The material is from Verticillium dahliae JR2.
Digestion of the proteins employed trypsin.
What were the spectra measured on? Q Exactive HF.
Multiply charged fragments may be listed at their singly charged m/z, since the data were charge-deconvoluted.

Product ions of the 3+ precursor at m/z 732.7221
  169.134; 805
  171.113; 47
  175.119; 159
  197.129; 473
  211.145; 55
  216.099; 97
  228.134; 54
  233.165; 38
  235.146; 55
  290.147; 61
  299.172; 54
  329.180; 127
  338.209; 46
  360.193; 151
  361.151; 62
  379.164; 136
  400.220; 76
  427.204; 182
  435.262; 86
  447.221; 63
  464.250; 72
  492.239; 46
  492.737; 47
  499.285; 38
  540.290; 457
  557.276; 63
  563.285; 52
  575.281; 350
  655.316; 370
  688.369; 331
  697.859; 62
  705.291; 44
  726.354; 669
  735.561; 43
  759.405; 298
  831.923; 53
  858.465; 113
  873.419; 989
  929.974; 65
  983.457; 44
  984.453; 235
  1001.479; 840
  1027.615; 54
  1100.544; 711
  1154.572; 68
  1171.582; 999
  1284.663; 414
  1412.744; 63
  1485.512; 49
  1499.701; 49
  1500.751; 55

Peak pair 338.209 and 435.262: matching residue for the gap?
The match is proline (P): gap 97.053, residue mass 97.053.

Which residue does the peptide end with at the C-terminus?
The residue is arginine (R).

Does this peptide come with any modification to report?
Yes, it is modified: cyclisation to pyroglutamate on the N-terminus.

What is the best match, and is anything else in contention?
{"(-17.03)-QLLPVYSQIAVQFADLHDR": "99%"}

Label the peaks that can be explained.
{"171.113": "internal-AV", "175.119": "y1", "197.129": "a2", "211.145": "internal-LP", "216.099": "internal-SQ", "228.134": "internal-VQ", "290.147": "y2", "299.172": "internal-AVQ", "329.180": "internal-SQI", "338.209": "b3", "360.193": "internal-PVY", "361.151": "internal-YSQ-H2O", "379.164": "internal-YSQ", "400.220": "internal-SQIA", "427.204": "y3", "435.262": "b4", "447.221": "internal-PVYS", "492.239": "y8-H2O(2+)", "492.737": "y8-NH3(2+)", "540.290": "y4", "575.281": "internal-PVYSQ", "655.316": "y5", "688.369": "internal-PVYSQI", "697.859": "y12-H2O(2+)", "726.354": "y6", "831.923": "y14(2+)", "873.419": "y7", "929.974": "y16(2+)", "983.457": "y8-H2O", "984.453": "y8-NH3", "1001.479": "y8", "1100.544": "y9", "1154.572": "y10-NH3", "1171.582": "y10", "1284.663": "y11", "1412.744": "y12"}